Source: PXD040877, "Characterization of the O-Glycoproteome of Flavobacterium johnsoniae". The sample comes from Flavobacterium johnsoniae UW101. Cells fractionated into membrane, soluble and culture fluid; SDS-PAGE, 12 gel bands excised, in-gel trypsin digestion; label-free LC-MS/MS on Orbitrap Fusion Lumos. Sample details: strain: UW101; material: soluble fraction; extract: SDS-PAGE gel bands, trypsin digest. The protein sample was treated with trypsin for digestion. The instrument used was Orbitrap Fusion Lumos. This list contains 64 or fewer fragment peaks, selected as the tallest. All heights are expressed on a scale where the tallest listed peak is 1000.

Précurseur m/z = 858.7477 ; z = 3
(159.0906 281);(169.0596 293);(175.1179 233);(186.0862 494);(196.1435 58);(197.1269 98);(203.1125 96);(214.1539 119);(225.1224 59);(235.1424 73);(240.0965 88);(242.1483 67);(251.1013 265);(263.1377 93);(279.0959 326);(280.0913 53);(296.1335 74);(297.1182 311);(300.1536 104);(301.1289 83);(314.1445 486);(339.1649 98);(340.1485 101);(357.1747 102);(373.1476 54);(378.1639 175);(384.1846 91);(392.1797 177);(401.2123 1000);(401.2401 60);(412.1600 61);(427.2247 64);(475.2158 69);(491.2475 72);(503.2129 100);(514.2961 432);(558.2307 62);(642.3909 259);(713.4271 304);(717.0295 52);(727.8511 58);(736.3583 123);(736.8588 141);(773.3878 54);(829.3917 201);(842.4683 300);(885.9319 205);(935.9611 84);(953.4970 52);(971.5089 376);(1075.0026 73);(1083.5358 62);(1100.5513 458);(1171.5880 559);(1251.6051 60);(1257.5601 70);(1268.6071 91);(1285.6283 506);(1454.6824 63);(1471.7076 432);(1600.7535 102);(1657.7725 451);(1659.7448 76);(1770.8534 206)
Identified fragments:
175.1179  y1
401.2123  y3
514.2961  y4
642.3909  y5
713.4271  y6
842.4683  y7
971.5089  y8
1100.5513  y9
1171.5880  y10
1285.6283  y11
1471.7076  y12
736.3583  y12++
1600.7535  y13
1657.7725  y14
829.3917  y14++
1770.8534  y15
885.9319  y15++
186.0862  b2
314.1445  b3
427.2247  b4
384.1846  y3-NH3
953.4970  y8-H2O
1268.6071  y11-NH3
1454.6824  y12-NH3
727.8511  y12-NH3++
169.0596  b2-NH3
296.1335  b3-H2O
297.1182  b3-NH3
214.1539  internal QI-CO
235.1424  internal YV-CO
242.1483  internal QI
251.1013  internal DY-CO
263.1377  internal YV
279.0959  internal DY
300.1536  internal LGE
301.1289  internal WN
357.1747  internal QID
373.1476  internal GEW
378.1639  internal DYV
392.1797  internal IDY
491.2475  internal IDYV
159.0906  imm(W)
736.8588  y12++ 13C
Putative peptide: GQQIDYVLGEWNAEEEAKLPER - 99%
Calculated monoisotopic mass: 2573.2398 Da; Precursor error: -7.2 ppm; Backbone bonds with an ion: 17 of 21; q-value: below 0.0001; Precursor neutral mass: 2573.221 Da; Residues whose order the peaks leave open: G1-Q2, D5-V7, P20-E21